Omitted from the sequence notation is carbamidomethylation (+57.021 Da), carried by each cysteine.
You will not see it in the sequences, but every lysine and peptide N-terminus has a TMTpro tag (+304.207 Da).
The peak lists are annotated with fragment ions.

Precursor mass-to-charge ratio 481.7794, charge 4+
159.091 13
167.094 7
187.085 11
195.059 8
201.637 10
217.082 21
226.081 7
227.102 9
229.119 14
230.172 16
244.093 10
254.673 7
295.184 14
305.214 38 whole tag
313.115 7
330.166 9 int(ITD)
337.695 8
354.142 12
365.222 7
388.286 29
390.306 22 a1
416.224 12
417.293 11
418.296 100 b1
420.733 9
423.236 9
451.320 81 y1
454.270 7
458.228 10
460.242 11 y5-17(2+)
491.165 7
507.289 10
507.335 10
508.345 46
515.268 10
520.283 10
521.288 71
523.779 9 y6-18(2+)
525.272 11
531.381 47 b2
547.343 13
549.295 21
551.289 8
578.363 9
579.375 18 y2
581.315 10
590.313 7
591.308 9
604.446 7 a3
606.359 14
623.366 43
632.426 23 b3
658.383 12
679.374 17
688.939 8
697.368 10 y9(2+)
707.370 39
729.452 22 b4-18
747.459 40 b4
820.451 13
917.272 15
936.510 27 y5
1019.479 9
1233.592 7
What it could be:
1. LITDLQDQNQK (confident, 99%)
Modified residues: only the fixed ones
Theoretical neutral mass: 1923.0922 Da
Backbone bonds with an ion: 7 of 10
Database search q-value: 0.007

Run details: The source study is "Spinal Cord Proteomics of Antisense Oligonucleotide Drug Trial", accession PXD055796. Sample source (organism): Homo sapiens. Recorded for this sample: run type: fraction series; material: spinal cord tissue; extract: high-pH reversed-phase peptide fraction; fraction: 87. The proteins had been digested by trypsin. Run on Orbitrap Astral, fragmented with HCD.